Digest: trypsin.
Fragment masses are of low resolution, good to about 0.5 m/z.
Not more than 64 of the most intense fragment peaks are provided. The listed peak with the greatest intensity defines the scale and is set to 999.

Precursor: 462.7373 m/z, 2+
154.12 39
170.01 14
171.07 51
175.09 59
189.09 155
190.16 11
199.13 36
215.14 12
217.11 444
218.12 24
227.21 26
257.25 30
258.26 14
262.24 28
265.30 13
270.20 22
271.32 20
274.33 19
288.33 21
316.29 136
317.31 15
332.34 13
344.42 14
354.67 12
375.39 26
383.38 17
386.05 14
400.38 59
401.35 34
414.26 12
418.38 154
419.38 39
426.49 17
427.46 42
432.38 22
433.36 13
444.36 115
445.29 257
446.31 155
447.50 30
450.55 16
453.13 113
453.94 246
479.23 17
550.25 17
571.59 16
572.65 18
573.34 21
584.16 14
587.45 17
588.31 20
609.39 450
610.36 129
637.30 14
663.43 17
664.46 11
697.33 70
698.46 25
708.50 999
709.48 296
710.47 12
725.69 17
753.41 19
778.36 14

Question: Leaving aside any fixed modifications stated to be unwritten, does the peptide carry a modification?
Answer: None.

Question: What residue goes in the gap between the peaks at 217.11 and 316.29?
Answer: The observed gap, 99.18, agrees with the residue mass of valine (V), 99.07.

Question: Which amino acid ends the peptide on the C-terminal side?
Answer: Lysine, K.

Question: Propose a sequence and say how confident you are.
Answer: SEVYALDK
Confidence in the match: confident

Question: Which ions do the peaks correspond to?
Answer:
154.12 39 unassigned
170.01 14 unassigned
171.07 51 unassigned
175.09 59 unassigned
189.09 155 a2
190.16 11 unassigned
199.13 36 b2-H2O
215.14 12 unassigned
217.11 444 b2
218.12 24 unassigned
227.21 26 unassigned
257.25 30 unassigned
258.26 14 unassigned
262.24 28 y2
265.30 13 unassigned
270.20 22 unassigned
271.32 20 unassigned
274.33 19 unassigned
288.33 21 a3
316.29 136 b3
317.31 15 unassigned
332.34 13 unassigned
344.42 14 unassigned
354.67 12 unassigned
375.39 26 y3
383.38 17 unassigned
386.05 14 unassigned
400.38 59 unassigned
401.35 34 unassigned
414.26 12 unassigned
418.38 154 unassigned
419.38 39 unassigned
426.49 17 unassigned
427.46 42 unassigned
432.38 22 unassigned
433.36 13 unassigned
444.36 115 unassigned
445.29 257 unassigned
446.31 155 y4
447.50 30 y4 M+1
450.55 16 unassigned
453.13 113 unassigned
453.94 246 prec-H2O(2+)
479.23 17 unassigned
550.25 17 unassigned
571.59 16 unassigned
572.65 18 unassigned
573.34 21 unassigned
584.16 14 unassigned
587.45 17 unassigned
588.31 20 unassigned
609.39 450 y5
610.36 129 y5 M+1
637.30 14 unassigned
663.43 17 unassigned
664.46 11 unassigned
697.33 70 unassigned
698.46 25 unassigned
708.50 999 y6
709.48 296 y6 M+1
710.47 12 unassigned
725.69 17 unassigned
753.41 19 unassigned
778.36 14 unassigned

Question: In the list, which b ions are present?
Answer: b2 and b3.

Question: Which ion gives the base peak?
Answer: At m/z 708.50 the ion is y6, which denotes the last 6 residues (VYALDK), charge 1+.

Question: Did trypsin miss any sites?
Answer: None were missed.